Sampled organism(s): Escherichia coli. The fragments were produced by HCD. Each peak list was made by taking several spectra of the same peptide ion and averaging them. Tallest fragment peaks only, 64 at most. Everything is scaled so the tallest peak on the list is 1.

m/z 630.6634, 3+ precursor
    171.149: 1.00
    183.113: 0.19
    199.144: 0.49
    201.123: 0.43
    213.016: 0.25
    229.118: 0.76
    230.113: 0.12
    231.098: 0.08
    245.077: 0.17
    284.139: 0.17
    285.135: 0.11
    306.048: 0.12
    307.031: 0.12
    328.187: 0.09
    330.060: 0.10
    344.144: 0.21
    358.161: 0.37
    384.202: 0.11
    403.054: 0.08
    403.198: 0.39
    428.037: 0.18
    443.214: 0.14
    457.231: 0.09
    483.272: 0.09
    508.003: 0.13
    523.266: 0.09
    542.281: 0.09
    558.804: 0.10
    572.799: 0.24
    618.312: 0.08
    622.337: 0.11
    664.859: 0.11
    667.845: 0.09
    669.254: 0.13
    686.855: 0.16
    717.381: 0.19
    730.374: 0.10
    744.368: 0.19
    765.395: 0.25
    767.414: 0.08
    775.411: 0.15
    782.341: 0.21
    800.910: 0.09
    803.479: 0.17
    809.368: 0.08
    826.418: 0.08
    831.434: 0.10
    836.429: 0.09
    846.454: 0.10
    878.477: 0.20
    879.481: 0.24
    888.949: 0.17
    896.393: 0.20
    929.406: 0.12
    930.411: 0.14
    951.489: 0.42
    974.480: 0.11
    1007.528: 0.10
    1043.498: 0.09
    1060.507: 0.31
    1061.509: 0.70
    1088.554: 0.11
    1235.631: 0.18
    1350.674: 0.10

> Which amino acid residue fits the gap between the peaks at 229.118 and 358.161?
gap=129.043; residue=glutamate (E); residue mass=129.043

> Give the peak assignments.
y9 951.489, y10 1088.554, y11²⁺ 618.312, y12²⁺ 667.845, y13²⁺ 717.381, y15²⁺ 831.434, y16²⁺ 888.949, b2 229.118, b3 358.161, b4 457.231, b14²⁺ 800.910, y8-H2O 836.429, a2 201.123, int(EVV) 328.187, int(DEV) 344.144, int(VFH) 384.202, int(DEVV) 443.214, int(VVFH) 483.272

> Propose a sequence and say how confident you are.
IDEVVVFHPLGEQHIAS - 0.99

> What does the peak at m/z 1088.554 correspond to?
m/z: 1088.554 | Ion: y10 | Description: the last 10 residues (HPLGEQHIAS), charge 1+

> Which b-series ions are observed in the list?
b2, b3, b4 and b14.